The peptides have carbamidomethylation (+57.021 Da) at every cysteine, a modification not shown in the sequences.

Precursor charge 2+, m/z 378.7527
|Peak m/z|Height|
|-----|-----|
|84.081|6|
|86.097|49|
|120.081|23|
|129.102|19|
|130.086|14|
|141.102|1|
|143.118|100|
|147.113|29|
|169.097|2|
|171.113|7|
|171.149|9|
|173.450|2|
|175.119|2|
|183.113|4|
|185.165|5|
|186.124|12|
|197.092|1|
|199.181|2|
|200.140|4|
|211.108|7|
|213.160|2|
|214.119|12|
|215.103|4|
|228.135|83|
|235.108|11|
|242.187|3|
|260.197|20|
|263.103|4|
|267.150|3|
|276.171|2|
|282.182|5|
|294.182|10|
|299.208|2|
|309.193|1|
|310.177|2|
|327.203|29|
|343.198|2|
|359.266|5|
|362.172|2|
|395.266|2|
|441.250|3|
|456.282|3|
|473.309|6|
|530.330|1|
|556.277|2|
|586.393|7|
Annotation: 84.081 imm. K-17, 86.097 imm. L/I, 129.102 y1-18, 130.086 y1-17, 143.118 a2, 147.113 y1, 171.113 b2, 185.165 VI-28 internal, 186.124 NV-28 internal, 200.140 LN-28 internal, 213.160 VI internal, 214.119 NV internal, 228.135 LN internal, 242.187 y2-18, 260.197 y2, 327.203 LNV internal, 359.266 y3, 456.282 y4-17, 473.309 y4, 586.393 y5
Possible peptides:
1. GILNVIK - almost certain, 98%
Chemical formula: C35H65N9O9; Calculated mass: 755.4905 Da; Precursor mass error: +0.4 ppm; Intensity explained: 79%; Bond coverage: 5 of 6; Organism: Fusobacterium nucleatum; Precursor neutral mass: 755.491 Da; Residues whose order the peaks leave open: G1-I2

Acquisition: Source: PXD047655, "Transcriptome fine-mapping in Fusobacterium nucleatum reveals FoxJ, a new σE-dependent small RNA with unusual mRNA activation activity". The sample was taken from Fusobacterium nucleatum subsp. nucleatum ATCC 23726. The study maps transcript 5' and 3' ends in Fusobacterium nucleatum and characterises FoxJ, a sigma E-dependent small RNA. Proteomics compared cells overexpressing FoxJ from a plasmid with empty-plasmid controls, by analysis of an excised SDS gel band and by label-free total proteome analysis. Recorded for this sample: strain: ATCC 23726; material: cells; genome: NZ_CP028109.1. Protein cleavage by trypsin. Spectra were recorded on Orbitrap Fusion using HCD fragmentation.